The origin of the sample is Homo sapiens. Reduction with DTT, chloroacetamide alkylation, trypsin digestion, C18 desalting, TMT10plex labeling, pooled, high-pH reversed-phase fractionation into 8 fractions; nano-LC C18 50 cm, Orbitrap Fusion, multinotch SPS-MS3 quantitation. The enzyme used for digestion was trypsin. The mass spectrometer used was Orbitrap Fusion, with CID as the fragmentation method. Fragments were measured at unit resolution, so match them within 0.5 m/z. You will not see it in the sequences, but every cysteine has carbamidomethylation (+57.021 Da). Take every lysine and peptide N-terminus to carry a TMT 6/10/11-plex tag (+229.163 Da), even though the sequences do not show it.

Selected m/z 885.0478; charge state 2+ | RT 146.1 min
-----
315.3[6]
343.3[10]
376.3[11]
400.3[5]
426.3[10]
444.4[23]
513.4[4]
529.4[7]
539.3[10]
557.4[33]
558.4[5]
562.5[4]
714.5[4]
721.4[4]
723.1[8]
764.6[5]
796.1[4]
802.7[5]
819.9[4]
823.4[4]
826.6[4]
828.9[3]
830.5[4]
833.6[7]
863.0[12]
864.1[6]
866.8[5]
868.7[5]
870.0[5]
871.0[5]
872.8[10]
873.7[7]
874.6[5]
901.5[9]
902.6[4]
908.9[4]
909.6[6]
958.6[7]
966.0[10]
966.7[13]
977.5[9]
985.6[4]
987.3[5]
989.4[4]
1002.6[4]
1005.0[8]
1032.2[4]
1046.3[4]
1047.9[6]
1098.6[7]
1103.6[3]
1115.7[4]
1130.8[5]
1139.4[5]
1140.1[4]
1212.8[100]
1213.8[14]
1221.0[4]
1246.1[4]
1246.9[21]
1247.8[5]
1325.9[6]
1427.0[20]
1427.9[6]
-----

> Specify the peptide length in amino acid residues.
Residue count: 14.

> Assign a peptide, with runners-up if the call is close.
ITIPITPAFLGQLR
How sure: very strong, 99%

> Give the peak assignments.
315.3 = a_1 | 343.3 = b_1 | 426.3 = b_2-H2O | 444.4 = b_2 | 529.4 = a_3 | 539.3 = b_3-H2O | 557.4 = b_3 | 868.7 = b_6 | 901.5 = y_8 | 902.6 = y_8+i | 985.6 = y_9-NH3 | 1002.6 = y_9 | 1098.6 = y_10-NH3 | 1115.7 = y_10 | 1212.8 = y_11 | 1213.8 = y_11+i | 1427.0 = y_13 | 1427.9 = y_13+i

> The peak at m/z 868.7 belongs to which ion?
At m/z 868.7: b_6, corresponding to the first 6 residues (ITIPIT), charge 1+.

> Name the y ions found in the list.
y8, y9, y10, y11 and y13.